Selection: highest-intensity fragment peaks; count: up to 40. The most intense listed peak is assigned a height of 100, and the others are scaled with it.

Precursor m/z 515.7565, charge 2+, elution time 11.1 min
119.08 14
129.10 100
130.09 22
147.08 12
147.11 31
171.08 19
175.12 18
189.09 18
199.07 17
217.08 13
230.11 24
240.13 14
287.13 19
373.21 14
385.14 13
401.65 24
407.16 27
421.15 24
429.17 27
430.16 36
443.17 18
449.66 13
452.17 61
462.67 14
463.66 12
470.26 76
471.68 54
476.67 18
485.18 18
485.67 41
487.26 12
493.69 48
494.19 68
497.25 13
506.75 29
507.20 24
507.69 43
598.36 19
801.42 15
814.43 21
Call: ESSEKPPEK - 0.99
Mods: none; Elemental formula: C43H71N11O18; Calculated mass: 1029.4979 Da; Explained intensity: 33%; Backbone bonds with an ion: 5 of 8; Species: Bos taurus; Residues whose order the peaks leave open: E1-S2, S3-E4, P7-E8
Marked peaks: y1-18 (129.10), y1-17 (130.09), y1 (147.11), a2 (189.09), b2-18 (199.07), b2 (217.08), y3 (373.21), y4 (470.26), prec-18^2 (506.75), y5 (598.36), y7 (814.43)

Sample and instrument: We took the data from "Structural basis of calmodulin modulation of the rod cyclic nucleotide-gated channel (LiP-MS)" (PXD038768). Sample: Bos taurus. Sample conditions: material: rod outer segment membranes. The digesting enzyme was trypsin. Instrument = Orbitrap Exploris 480; fragmentation = HCD.